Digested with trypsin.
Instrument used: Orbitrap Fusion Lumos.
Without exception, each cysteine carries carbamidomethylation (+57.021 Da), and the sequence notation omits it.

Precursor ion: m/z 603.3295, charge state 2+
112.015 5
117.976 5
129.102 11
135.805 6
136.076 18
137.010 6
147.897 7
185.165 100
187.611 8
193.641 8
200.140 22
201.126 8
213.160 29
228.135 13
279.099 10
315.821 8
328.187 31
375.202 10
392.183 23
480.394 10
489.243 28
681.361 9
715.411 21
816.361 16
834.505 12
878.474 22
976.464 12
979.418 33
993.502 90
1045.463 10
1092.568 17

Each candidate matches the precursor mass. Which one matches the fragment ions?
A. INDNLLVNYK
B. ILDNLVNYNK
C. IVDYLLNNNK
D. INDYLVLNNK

The answer is IVDYLLNNNK, option C. Totals of matched b and y ions: 2 for A, 1 for B, 8 for C and 3 for D.

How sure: high
Marked peaks: 375.202: y(3), 489.243: y(4), 715.411: y(6), 878.474: y(7), 993.502: y(8), 1092.568: y(9), 213.160: b(2), 328.187: b(3), 129.102: y(1)-H2O, 185.165: a(2), 200.140: internal LN-CO, 228.135: internal LN, 279.099: internal DY, 392.183: internal DYL, 136.076: imm Y